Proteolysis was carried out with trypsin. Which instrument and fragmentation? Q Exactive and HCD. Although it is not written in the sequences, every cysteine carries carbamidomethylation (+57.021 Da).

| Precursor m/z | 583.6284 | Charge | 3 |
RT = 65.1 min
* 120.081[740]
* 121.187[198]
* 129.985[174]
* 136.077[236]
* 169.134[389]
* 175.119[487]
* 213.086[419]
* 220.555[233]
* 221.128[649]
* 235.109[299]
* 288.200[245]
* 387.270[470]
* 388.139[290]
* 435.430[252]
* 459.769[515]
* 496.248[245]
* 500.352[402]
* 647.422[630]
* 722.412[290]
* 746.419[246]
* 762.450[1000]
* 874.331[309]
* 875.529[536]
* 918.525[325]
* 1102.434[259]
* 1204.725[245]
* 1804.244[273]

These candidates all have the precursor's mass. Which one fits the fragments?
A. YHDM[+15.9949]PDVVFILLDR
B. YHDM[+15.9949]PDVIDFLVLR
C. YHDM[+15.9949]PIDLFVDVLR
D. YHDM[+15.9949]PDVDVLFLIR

B
Matched b and y ions: 4 for A, 10 for B, 3 for C and 5 for D.

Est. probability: 99%
Fragment assignments:
y6+: 762.450
imm(F): 120.081
y5+: 647.422
y7+: 875.529
y1+: 175.119
y3+: 387.270
internal PD: 213.086
y4+: 500.352
b7+: 874.331
b6++: 388.139
b9+: 1102.434
y2+: 288.200
imm(Y): 136.077